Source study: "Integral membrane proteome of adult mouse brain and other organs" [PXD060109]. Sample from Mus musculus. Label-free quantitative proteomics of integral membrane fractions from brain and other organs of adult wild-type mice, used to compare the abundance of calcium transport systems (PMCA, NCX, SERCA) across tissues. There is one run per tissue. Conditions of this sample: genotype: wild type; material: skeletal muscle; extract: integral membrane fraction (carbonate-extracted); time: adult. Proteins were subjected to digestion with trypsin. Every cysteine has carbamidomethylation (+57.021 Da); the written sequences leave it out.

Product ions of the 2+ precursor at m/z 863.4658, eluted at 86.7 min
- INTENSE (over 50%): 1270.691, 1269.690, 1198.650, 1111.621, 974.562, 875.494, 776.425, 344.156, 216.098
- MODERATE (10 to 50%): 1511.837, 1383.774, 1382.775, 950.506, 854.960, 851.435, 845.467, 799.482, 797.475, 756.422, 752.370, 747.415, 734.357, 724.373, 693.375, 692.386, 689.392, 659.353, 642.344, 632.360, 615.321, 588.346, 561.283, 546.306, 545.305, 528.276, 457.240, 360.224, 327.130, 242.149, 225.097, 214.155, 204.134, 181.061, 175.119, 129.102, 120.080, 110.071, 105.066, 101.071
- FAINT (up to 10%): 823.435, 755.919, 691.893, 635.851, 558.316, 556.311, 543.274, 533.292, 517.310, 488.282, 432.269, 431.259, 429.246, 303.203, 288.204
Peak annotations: Imm-Q (101.071), Imm-H (110.071), y1 (175.119), internal QI-CO (214.155), b2 (216.098), internal SH (225.097), internal QI (242.149), y2 (288.204), b3-NH3 (327.130), b3 (344.156), y8-H2O²⁺ (429.246), b4 (457.240), y4 (517.310), b5 (528.276), y10²⁺ (556.311), b11-NH3²⁺ (561.283), y5 (588.346), y6 (689.392), y13²⁺ (691.893), a7 (724.373), b7-H2O (734.357), b7 (752.370), y14²⁺ (755.919), y14²⁺ 13C (756.422), y7 (776.425), a8 (823.435), b8 (851.435), y8 (875.494), b9 (950.506), y9 (974.562), y10 (1111.621), y11 (1198.650), y12 (1269.690), y12 13C (1270.691), y13 (1382.775), y13 13C (1383.774)
Proposed sequence: SQQIASHVVSTATQLR
Estimated confidence: 0.99
Chemical formula: C72H124N24O25; Calculated mass: 1724.9169 Da; Error: +0.1 ppm; Matched intensity: 74%; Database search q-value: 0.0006; Protein: Reticulon-2 (Rtn2, O70622); Location: 359-374; Neutral mass: 1724.917 Da; Order not shown by the fragments: S1-Q2, T13-Q14